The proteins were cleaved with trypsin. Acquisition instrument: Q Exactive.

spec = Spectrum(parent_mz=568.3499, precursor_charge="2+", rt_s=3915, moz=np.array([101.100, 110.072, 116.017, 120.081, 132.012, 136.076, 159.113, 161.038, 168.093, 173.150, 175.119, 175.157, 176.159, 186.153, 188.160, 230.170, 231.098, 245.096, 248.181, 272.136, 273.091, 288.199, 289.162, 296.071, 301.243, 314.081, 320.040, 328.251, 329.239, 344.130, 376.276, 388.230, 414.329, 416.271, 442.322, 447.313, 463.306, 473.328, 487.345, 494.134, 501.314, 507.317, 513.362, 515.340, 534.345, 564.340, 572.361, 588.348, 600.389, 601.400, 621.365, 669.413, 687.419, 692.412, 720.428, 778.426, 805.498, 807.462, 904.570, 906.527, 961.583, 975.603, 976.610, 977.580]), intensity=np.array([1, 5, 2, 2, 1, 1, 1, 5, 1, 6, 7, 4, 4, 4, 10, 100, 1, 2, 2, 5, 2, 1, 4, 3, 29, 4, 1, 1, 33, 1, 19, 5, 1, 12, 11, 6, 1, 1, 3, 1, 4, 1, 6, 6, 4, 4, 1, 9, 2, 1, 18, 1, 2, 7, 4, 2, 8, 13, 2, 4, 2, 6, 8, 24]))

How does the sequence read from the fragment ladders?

Precursor neutral mass is 1134.685 Da (m/z 568.3499, charge state 2+).

y ions read from the C-terminal end; the starting point is water plus a proton (19.018):
y1 376.276: +357.258 = K(+229.16)
y2 507.317: +131.041 = M
y3 564.340: +57.023 = G
y4 621.365: +57.025 = G
y5 720.428: +99.063 = V
y6 807.462: +87.034 = S
MH+ exceeds the last y ion by 328.23, corresponding to V with the terminal +229.16

Reading the b ions from the N-terminus, with a proton (1.007) as the start:
b1 329.239: +328.232 = V with the terminal +229.16
b2 416.271: +87.032 = S
b3 515.340: +99.069 = V
b4 572.361: +57.021 = G
(MH+ - H2O) less the final b ion: 545.32 = an unassigned stretch

So the match is (+229.16)-VSVGGMK(+229.16), and its mass works out to 1134.684 Da.

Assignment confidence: very high
Labelled peaks: 230.170: whole tag, 329.239: b1, 301.243: a1, 376.276: y1, 621.365: y4, 807.462: y6, 416.271: b2, 515.340: b3, 564.340: y3, 720.428: y5, 487.345: a3, 507.317: y2, 572.361: b4
Probable second peptide in the scan: (+229.16)-VLASSAK(+229.16) (2+, m/z 567.37): 442.322: b2, 447.313: y2, 513.362: b3, 534.345: y3, 600.389: b4, 692.412: y5, 805.498: y6